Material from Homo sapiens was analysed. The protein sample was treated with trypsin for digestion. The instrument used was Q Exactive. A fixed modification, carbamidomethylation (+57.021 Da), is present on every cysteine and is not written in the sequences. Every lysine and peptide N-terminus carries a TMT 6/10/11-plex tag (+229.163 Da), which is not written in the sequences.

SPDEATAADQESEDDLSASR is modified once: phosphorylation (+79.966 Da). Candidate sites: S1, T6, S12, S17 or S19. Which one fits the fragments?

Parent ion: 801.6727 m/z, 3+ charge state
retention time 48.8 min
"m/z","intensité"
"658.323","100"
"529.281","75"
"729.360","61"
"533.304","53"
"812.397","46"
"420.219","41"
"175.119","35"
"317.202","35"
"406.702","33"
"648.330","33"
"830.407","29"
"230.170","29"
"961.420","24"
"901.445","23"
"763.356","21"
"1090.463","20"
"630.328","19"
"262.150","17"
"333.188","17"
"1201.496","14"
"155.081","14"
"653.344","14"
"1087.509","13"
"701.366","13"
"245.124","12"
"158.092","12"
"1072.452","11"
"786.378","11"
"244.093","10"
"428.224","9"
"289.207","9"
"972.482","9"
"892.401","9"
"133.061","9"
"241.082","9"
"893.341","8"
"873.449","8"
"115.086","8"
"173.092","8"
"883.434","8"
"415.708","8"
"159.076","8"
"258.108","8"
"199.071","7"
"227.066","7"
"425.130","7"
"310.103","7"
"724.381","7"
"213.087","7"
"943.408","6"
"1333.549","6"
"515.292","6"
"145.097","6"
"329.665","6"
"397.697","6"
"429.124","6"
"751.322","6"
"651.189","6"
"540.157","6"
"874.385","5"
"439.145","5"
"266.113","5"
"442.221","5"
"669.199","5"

The modification is on S12: SPDEATAADQES(+79.97)EDDLSASR. y4 at 420.219, y5 at 533.304 and y6 at 648.330 can be explained by S12 but not by S17. Localization to S12 is in line with b6 at 830.407, b7 at 901.445 and b9 at 1087.509; localization to T6 is not. Checked against y4 at 420.219, y5 at 533.304 and y6 at 648.330: S12 fits, no fit for S19.

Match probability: 0.99
Labelled peaks: {"145.097": "internal AT-CO", "155.081": "internal AT-H2O", "158.092": "y1-NH3", "159.076": "internal SA", "173.092": "internal AT", "175.119": "y1", "213.087": "internal PD", "230.170": "intact tag", "244.093": "internal DQ", "245.124": "y2-NH3", "258.108": "internal QE", "262.150": "y2", "289.207": "a1", "317.202": "b1", "333.188": "y3", "420.219": "y4", "515.292": "y5-H2O", "529.281": "b3", "533.304": "y5", "630.328": "a4", "648.330": "y6", "658.323": "b4", "701.366": "a5", "729.360": "b5", "763.356": "y7", "812.397": "b6-H2O", "830.407": "b6", "873.449": "a7", "874.385": "y8-H2O", "883.434": "b7-H2O", "892.401": "y8", "901.445": "b7", "961.420": "y9-H3PO4", "972.482": "b8", "1087.509": "b9", "1090.463": "y10-H3PO4", "1333.549": "y12-H3PO4"}